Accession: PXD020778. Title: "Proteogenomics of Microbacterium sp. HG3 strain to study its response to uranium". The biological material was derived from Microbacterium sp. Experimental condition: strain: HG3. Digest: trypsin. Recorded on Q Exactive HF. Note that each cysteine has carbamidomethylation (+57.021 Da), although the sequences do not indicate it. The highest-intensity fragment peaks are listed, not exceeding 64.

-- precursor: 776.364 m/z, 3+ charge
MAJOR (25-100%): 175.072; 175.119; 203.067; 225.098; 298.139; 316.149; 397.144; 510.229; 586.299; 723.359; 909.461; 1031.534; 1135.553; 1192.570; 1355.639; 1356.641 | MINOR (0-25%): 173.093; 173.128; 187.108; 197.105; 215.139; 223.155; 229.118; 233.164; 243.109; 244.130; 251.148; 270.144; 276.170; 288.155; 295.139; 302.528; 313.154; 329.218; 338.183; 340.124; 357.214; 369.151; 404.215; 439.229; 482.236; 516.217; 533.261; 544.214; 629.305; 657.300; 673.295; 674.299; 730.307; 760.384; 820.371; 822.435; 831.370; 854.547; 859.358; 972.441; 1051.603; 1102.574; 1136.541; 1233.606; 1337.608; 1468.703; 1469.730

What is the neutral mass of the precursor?
2326.070 Da, where the mass equals 3 times (m/z − 1.00728).

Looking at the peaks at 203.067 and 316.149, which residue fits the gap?
It works out to 113.082, which fits leucine or isoleucine (L/I) (residue mass 113.084).

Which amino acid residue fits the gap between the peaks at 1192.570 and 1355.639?
The step is 163.069; tyrosine (Y) has residue mass 163.063 and matches it.

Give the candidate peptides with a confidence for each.
DSLFGDSHIYGPESVHFYTR [firm, 99%]

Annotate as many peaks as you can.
{"b3-H2O+": 298.139, "y11+ iso1": 1356.641, "y11+": 1355.639, "y5+": 723.359, "y10+": 1192.570, "y4+": 586.299, "b2+": 203.067, "b3+": 316.149, "a2+": 175.072, "y7+": 909.461, "y1+": 175.119, "internal-SH": 225.098, "internal-GDSH": 397.144, "y9+": 1135.553, "y3+": 439.229, "internal-HI-CO": 223.155, "internal-SHI": 338.183, "y6+": 822.435, "y12+": 1468.703, "b9+": 972.441, "b8+": 859.358, "y2+": 276.170, "internal-HI": 251.148, "a3+": 288.155, "internal-DSH": 340.124, "internal-SH-CO": 197.105}
Looks chimeric with: SVGIIANQPSQMAGTLNIEAGEK (3+, m/z 776.73): b2+ 187.108, b3+ 244.130, b4+ 357.214, y4+ 404.215, y5+ 533.261, y7+ 760.384, y10+ 1031.534, y11+ 1102.574